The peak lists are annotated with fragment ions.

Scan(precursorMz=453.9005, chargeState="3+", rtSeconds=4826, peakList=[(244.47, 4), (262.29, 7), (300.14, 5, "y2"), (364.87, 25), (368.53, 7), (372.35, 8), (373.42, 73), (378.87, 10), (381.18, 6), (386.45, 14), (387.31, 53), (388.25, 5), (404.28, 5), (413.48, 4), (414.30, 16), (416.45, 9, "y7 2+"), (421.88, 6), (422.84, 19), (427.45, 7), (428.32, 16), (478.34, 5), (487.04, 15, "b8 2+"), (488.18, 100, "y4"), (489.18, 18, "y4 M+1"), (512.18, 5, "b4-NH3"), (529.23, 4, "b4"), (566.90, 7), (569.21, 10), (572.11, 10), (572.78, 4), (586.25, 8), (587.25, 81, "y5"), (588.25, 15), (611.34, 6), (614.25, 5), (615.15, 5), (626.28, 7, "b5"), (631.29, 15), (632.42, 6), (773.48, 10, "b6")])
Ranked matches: {"MK(+8.01)FNPFVTSDR(+10.01)": "99%"}
Modified residues: a heavy SILAC label on K2 and a heavy SILAC label on R11
Chemical formula: C48[13C]12H92N10[15N]6O17S
Intensity explained: 40%
Bond coverage: 6 of 10
Observed mass: 1358.680 Da
Order taken from the database: M1-N4, D10-R11

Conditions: The sample comes from Homo sapiens. Sample details: strain: RPE-1; material: cell lysate; extract: GFP nanotrap immunoprecipitation; silac channels: GFP (light), GFP-SNX3 (medium), GFP-SNX12 (heavy). Cleaved with trypsin. Acquisition: CID on LTQ Orbitrap Velos. Low-resolution MS/MS; allow 0.5 m/z on fragment masses.